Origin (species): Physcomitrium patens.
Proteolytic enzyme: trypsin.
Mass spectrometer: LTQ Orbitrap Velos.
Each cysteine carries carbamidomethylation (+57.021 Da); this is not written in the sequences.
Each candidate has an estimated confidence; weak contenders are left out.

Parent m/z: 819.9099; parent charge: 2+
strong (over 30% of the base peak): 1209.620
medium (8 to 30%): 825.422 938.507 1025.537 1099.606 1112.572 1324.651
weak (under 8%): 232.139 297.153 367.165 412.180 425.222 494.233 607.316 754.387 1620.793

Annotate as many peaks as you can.
ion	m/z
y2	232.139
y4	494.233
y5	607.316
y6	754.387
y7	825.422
y8	938.507
y9	1025.537
y10	1112.572
y11	1209.620
y12	1324.651
b3-H2O	297.153
b4-H2O	412.180

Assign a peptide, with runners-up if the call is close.
QSVDPSSIAFLFDGR, 99%

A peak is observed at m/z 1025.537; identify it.
The m/z 1025.537 peak is y9, meaning the last 9 residues (SIAFLFDGR), charge 1+.

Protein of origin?
Ubiquitin-like domain-containing protein (LOC112283073, A0A2K1KF50), residues 164 to 178; it is shared, with other genes numbering 1.

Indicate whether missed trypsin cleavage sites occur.
None.

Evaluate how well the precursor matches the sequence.
Since the calculated m/z is 819.9097, the error works out to +0.2 ppm.